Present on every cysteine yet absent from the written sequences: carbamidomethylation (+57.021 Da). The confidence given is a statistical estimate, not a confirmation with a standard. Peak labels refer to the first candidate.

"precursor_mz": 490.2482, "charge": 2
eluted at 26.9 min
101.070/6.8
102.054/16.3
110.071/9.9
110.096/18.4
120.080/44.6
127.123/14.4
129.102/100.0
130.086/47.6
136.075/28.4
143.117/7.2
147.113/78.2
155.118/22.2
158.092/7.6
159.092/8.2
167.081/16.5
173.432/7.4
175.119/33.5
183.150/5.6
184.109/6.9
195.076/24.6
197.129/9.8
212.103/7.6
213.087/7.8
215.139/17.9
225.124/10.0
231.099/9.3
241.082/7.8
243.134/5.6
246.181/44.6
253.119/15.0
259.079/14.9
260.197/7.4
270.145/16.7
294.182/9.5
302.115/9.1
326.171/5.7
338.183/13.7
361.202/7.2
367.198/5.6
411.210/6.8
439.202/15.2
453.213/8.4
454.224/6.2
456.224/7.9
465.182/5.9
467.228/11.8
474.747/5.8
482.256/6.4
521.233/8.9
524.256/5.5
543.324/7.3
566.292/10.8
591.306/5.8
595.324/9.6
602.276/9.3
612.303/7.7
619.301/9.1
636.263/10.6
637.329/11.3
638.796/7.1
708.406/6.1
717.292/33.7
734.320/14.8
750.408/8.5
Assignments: 127.12 [a1]; 129.10 [y1-H2O]; 130.09 [y1-NH3]; 136.08 [immonium Y]; 147.11 [y1]; 155.12 [b1]; 159.09 [immonium W]; 246.18 [y2]; 253.12 [b2-NH3]; 270.15 [b2]; 439.20 [b3-NH3]; 456.22 [b3]; 717.29 [b5-NH3]; 734.32 [b5]
Best match: [+26.0157]-KDWYDVK
Confidence: 0.90
Runners-up: none
Calculated monoisotopic mass: 978.4811 Da
Explained intensity: 46%
Cleavages seen: 5 of 6
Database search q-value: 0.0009
Measured neutral mass: 978.482 Da
Order not fixed by the main ion series: Y4-D5

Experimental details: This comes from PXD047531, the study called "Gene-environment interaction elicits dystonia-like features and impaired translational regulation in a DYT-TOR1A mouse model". The origin of the sample is Mus musculus. Recorded for this sample: material: cerebral cortex; treatment: naive (no nerve injury); fraction: 5. Protease for the digest: trypsin. MS instrument: Orbitrap Fusion | fragmentation: HCD.